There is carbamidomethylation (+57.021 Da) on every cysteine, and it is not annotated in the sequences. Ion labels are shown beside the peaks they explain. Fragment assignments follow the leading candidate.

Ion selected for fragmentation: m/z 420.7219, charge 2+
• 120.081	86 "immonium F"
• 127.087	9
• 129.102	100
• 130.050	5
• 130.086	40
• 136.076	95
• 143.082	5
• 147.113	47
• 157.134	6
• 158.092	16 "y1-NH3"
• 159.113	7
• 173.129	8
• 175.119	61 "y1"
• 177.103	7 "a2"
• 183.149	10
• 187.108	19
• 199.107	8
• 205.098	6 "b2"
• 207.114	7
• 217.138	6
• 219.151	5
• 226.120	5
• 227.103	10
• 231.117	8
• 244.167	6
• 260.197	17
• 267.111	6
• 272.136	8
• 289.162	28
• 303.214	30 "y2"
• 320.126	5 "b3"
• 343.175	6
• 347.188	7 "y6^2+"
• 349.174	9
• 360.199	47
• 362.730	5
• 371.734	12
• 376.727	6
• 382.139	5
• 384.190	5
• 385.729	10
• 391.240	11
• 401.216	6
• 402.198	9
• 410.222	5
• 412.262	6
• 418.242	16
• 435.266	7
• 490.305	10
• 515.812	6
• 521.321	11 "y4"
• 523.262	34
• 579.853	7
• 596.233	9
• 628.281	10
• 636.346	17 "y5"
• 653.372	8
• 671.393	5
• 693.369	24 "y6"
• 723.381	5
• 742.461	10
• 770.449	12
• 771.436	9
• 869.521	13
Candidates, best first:
1. FGDAFKR: 0.95
Precursor mass error: +0.3 ppm | Intensity explained: 26% | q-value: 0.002 | Residues whose order the peaks leave open: A4-F5

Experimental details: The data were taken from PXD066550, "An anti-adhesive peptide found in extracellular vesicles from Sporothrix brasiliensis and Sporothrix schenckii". Sample: Sporothrix sp. Protein digestion was performed with trypsin. These are HCD spectra acquired on Orbitrap Exploris 480.